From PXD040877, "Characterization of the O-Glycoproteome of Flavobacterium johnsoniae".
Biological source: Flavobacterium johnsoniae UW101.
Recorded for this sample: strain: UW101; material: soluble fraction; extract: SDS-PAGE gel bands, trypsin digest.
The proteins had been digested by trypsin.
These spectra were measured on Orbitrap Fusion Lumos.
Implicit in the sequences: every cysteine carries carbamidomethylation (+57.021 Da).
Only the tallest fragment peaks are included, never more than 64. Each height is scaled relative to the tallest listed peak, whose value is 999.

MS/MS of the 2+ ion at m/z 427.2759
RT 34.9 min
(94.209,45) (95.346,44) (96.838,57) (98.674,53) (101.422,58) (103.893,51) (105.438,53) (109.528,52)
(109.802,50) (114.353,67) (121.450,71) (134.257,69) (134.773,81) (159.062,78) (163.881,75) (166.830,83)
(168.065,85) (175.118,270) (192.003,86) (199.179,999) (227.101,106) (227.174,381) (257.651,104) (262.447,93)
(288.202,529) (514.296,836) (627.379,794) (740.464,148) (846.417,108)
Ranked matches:
- IILPELR, probability 60%
- ILIPEIR, probability 35%
Leucine and isoleucine cannot be told apart here.
Peak annotations, taking the likeliest candidate: 199.179: a2, 514.296: y4, 627.379: y5, 288.202: y2, 227.174: b2, 175.118: y1, 740.464: y6, 227.101: PE internal, 257.651: y4^2